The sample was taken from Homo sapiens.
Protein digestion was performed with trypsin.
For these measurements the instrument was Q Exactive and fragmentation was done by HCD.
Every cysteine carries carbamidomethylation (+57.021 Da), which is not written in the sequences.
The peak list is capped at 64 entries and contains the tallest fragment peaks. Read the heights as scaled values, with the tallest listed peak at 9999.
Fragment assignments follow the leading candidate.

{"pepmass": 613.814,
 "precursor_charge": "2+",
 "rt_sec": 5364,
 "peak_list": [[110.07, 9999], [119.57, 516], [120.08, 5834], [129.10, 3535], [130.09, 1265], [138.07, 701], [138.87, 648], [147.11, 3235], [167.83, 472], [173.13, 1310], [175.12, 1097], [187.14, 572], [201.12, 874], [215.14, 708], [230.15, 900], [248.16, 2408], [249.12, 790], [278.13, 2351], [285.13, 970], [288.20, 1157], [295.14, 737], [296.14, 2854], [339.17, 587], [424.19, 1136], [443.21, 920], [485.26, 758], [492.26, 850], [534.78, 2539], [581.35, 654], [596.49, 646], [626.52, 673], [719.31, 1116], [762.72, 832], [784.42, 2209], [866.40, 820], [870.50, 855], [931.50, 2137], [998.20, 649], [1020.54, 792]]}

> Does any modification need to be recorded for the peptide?
Modifications to report: none.

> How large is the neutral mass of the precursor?
M = (m/z − 1.00728) × 2 = 1225.613 Da.

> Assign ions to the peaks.
110.07 (H immonium), 120.08 (F immonium), 129.10 (y1-H2O), 130.09 (y1-NH3), 147.11 (y1), 187.14 (int(LT-CO)), 215.14 (int(LT)), 230.15 (y2-H2O), 248.16 (y2), 278.13 (b3-H2O), 285.13 (int(HF)), 295.14 (int(FF)), 296.14 (b3), 424.19 (int(FFE)), 443.21 (b4), 534.78 (y8(2+)), 719.31 (b6), 784.42 (y6), 866.40 (b7), 931.50 (y7)

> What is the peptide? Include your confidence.
SAHFFEFLTK 99%

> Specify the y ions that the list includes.
y1, y2, y6, y7 and y8.

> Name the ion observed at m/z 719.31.
At m/z 719.31: b6, corresponding to the first 6 residues (SAHFFE), charge 1+.

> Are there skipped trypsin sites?
Missed cleavages: none.

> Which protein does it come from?
D-dopachrome decarboxylase (DDT, P30046), residues 78 to 87; number of other genes with the same peptide: 1.